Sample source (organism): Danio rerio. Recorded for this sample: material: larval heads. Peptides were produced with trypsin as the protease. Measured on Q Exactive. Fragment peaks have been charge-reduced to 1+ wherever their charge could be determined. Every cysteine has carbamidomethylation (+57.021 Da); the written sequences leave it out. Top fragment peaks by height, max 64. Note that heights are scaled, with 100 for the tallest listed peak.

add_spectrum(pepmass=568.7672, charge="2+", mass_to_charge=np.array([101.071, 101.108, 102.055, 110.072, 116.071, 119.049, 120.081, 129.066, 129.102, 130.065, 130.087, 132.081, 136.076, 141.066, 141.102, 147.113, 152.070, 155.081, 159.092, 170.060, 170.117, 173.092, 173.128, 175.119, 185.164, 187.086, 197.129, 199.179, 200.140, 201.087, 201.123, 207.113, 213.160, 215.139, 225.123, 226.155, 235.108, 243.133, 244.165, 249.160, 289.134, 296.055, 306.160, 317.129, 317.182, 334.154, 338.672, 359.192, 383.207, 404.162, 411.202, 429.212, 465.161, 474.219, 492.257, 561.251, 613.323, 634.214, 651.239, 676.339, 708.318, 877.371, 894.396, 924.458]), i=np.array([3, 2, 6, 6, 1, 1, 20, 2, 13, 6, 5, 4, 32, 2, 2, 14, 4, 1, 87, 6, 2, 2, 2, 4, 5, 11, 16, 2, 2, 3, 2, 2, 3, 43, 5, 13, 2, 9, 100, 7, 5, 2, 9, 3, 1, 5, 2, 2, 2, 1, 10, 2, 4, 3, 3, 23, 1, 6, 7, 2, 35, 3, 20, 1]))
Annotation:
147.113: y1 +K
244.165: y2 +P
359.192: y3 +D
474.219: y4 +D
561.251: y5 +S
708.318: y6 +F
894.396: y7 +W
243.133: b2 +EL
429.212: b3 +W
129.102: y1-H2O
130.087: y1-NH3
226.155: y2-H2O
877.371: y7-NH3
225.123: b2-H2O
411.202: b3-H2O
102.055: a1
215.139: a2
207.113: int(FS-CO)
235.108: int(FS)
306.160: int(WF-CO)
334.154: int(WF)
465.161: int(FSDD)
101.108: K immonium
120.081: F immonium
159.092: W immonium
ID: ELWFSDDPK (99%)
Modifications: none
Formula: C53H73N11O17
Calculated monoisotopic mass: 1135.5186 Da
Mass error: +1.1 ppm
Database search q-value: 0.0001
Neutral mass: 1135.520 Da
Order taken from the database: E1-L2